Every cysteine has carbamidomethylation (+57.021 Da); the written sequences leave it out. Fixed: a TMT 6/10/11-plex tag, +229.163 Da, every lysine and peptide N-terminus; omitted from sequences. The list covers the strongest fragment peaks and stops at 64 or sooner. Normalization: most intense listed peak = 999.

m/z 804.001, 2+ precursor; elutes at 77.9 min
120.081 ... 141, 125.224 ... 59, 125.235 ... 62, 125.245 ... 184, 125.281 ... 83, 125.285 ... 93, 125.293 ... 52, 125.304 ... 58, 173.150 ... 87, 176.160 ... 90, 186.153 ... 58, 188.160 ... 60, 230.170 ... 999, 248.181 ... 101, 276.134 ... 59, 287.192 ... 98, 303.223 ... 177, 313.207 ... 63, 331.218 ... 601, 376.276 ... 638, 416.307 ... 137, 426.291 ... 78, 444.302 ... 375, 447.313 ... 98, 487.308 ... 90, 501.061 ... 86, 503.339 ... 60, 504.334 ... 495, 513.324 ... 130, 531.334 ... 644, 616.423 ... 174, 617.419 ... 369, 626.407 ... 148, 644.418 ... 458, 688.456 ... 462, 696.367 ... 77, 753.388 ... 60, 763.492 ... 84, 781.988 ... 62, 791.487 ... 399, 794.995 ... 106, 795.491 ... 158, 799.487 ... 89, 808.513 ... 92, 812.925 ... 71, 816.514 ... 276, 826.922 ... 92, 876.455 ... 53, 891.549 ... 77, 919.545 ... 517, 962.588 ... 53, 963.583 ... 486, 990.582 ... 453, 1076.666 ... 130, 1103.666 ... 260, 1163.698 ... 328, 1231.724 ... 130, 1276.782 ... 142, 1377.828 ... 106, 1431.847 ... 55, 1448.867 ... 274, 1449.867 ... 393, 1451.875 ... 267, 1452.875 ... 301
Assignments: 376.28 -> y1 +K | 504.33 -> y2 +Q | 617.42 -> y3 +L | 688.46 -> y4 +A | 816.51 -> y5 +Q | 963.58 -> y6 +F | 1076.67 -> y7 +L | 1163.70 -> y8 +S | 1276.78 -> y9 +I | 331.22 -> b1 +T | 444.30 -> b2 +I | 531.33 -> b3 +S | 644.42 -> b4 +L | 791.49 -> b5 +F | 919.55 -> b6 +Q | 990.58 -> b7 +A | 1103.67 -> b8 +L | 1231.72 -> b9 +Q | 487.31 -> y2-17 | 799.49 -> y5-17 | 426.29 -> b2-18 | 513.32 -> b3-18 | 626.41 -> b4-18 | 303.22 -> a1 | 416.31 -> a2 | 503.34 -> a3 | 616.42 -> a4 | 763.49 -> a5 | 891.55 -> a6 | 962.59 -> a7 | 795.00 -> precursor-18^2 | 795.49 -> precursor-17^2 | 276.13 -> int. FQ | 120.08 -> imm. F | 230.17 -> cleaved tag
Matches:
- TISLFQALQK, probability 99%
Elemental formula: C69[13C]8H129N15[15N]2O19
Calculated mass: 1605.9860 Da
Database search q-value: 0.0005
From protein: Epiplakin (A0A8C5CCK4)
Neutral mass: 1605.987 Da
Residues whose order the peaks leave open: none

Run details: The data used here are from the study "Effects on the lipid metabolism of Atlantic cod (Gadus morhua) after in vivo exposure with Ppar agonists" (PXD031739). The analysed material came from Gadus morhua. Experimental condition: material: liver. Digestion enzyme: trypsin. Instrument: Q Exactive (fragmentation by HCD).